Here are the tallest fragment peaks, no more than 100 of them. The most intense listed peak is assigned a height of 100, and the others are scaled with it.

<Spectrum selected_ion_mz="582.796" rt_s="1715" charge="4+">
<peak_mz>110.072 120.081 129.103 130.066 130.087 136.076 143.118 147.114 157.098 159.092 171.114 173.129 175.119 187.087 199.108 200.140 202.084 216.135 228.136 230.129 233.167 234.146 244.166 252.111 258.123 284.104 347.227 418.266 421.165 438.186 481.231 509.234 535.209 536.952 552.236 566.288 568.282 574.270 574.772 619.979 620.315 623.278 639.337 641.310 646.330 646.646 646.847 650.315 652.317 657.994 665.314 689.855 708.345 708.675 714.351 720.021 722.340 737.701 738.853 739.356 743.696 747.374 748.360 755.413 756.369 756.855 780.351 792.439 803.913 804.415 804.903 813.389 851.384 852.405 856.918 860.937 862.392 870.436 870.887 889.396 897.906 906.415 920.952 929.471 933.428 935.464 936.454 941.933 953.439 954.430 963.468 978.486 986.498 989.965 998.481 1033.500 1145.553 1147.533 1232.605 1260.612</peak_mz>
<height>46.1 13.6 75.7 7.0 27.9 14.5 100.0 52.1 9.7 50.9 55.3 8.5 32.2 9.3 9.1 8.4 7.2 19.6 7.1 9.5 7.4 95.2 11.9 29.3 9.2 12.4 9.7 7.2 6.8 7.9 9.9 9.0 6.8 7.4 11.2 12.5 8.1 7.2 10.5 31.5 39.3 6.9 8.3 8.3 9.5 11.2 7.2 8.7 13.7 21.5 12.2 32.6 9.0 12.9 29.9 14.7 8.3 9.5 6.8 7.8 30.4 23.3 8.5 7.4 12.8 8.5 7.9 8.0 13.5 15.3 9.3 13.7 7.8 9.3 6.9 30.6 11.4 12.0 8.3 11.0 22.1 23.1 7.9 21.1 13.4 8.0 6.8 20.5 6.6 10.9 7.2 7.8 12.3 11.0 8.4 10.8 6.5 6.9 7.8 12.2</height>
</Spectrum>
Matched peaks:
y1 +K 147.114
y2 +S 234.146
y3 +I 347.227
y4 +A 418.266
y7 +PYN 792.439
y11²⁺ 639.337
y12²⁺ +T 689.855
y13²⁺ +D 747.374
y14²⁺ +L 803.913
y15²⁺ +N 860.937
y16²⁺ +H 929.471
y16³⁺ 619.979
y17²⁺ +N 986.498
y17³⁺ 657.994
y18³⁺ +W 720.021
y19³⁺ +A 743.696
b2 +VA 171.114
b6 722.340
y1-H2O 129.103
y1-NH3 130.087
y2-H2O 216.135
y13-NH3²⁺ 738.853
y16-NH3²⁺ 920.952
b8-NH3 933.428
b9-H2O 1033.500
b10-H2O 1147.533
b10-H2O²⁺ 574.270
a2 143.118
int. NL-CO 200.140
int. NL 228.136
int. AW-CO 230.129
int. NH 252.111
int. AW 258.123
int. WNH 438.186
int. WNHN 552.236
H immonium 110.072
Y immonium 136.076
W immonium 159.092
y16³⁺ iso1 620.315
y13-NH3²⁺ iso1 739.356
y14²⁺ iso1 804.415
Candidates:
* VAWNHNLDTNTNRPYNAISK [0.99]
Molecular formula: C101H154N32O32
Theoretical neutral mass: 2327.1407 Da
Explained intensity: 61%
Bond coverage: 14 of 19
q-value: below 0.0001
Species: Saccharomyces cerevisiae
Neutral mass: 2327.155 Da
Residues whose order the peaks leave open: N10-R13, P14-N16

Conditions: In terms of species, the sample is from Saccharomyces cerevisiae. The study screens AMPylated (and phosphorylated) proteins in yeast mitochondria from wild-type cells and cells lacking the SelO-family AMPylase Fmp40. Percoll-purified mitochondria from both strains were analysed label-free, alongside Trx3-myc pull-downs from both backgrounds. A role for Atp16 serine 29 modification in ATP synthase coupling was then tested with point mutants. The sample: material: mitochondria; genotype: wild type; method: Orbitrap Exploris 480, DDA positive mode. Proteins were cut into peptides with trypsin. Fragmentation type: HCD.